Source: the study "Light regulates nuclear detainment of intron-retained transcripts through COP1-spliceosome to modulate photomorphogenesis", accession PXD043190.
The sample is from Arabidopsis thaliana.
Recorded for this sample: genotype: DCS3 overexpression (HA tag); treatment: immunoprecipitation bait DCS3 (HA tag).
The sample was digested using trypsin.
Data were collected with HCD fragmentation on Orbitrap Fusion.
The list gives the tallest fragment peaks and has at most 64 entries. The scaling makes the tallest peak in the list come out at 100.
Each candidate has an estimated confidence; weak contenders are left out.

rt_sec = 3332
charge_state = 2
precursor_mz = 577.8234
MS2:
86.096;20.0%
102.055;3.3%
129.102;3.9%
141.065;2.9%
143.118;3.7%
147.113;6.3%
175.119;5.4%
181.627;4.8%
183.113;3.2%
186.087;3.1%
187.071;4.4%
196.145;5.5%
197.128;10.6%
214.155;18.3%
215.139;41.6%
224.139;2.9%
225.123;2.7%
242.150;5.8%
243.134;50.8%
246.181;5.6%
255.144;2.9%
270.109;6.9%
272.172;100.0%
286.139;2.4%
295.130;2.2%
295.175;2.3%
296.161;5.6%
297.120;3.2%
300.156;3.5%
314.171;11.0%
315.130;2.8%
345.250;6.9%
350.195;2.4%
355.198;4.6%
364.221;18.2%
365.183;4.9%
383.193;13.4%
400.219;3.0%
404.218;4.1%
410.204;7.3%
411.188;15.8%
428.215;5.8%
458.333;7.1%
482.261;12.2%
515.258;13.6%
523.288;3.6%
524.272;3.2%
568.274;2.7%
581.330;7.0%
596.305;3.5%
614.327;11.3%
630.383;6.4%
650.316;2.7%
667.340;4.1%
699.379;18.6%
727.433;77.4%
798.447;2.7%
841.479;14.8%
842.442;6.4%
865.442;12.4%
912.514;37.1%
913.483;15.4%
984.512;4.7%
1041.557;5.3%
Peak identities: Imm-L/I at 86.10 | Imm-E at 102.06 | y1-H2O at 129.10 | y1 at 147.11 | int AN at 186.09 | a2 at 215.14 | b2-H2O at 225.12 | b2 at 243.13 | y2 at 246.18 | int PGD at 270.11 | int GDI at 286.14 | b3-H2O at 296.16 | int EAN-H2O at 297.12 | b3 at 314.17 | int EAN at 315.13 | y3 at 345.25 | y7^2 at 364.22 | int PGDI at 383.19 | a4 at 400.22 | b4-H2O at 410.20 | b4-NH3 at 411.19 | b4 at 428.22 | y4 at 458.33 | int PGDIV at 482.26 | int PGDIVV at 581.33 | y6 at 630.38 | y7 at 727.43 | y8 at 841.48 | y9 at 912.51 | y10 at 1041.56
Hits: {"LEANPGDIVVK": 0.99}
Modified residues: none | Calculated mass: 1153.6343 Da | Precursor mass error: -1.8 ppm | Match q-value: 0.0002 | Observed mass: 1153.632 Da